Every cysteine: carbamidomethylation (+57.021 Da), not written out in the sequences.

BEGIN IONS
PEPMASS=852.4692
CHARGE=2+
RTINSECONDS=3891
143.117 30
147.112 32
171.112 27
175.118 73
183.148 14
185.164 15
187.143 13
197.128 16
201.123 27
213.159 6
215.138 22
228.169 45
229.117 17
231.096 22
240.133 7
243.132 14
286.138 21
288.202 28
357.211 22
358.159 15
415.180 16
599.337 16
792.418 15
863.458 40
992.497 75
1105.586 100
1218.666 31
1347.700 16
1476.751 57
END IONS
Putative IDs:
#1 VKEEIIEAFVQ(+0.98)ELR (95%)
Modified residues: deamidation on Q11
Formula: C77H126N18O25
Mass error: +5.7 ppm
Backbone bonds with an ion: 9 of 13
Protein match: Vasodilator-stimulated phosphoprotein (VASP, P50552)
Position in protein: 362-375
Taxon: Homo sapiens
Precursor neutral mass: 1702.924 Da
Fragment ions: y1 at 175.118 | y2 at 288.202 | y6 at 792.418 | y7 at 863.458 | y8 at 992.497 | y9 at 1105.586 | y10 at 1218.666 | y11 at 1347.700 | y12 at 1476.751 | b2 at 228.169 | b3 at 357.211 | b5 at 599.337 | int(VQ(+0.98)-CO) at 201.123 | int(EI-CO) at 215.138 | int(VQ(+0.98)) at 229.117 | int(EI) at 243.132 | int(VQ(+0.98)E) at 358.159

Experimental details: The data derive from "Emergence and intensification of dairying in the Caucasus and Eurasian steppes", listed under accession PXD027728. organism=Homo sapiens. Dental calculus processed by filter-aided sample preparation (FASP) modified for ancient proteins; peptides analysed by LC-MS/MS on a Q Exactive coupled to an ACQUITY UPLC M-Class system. Recorded for this sample: material: dental calculus. Proteins were subjected to digestion with trypsin. The instrument used was Q Exactive.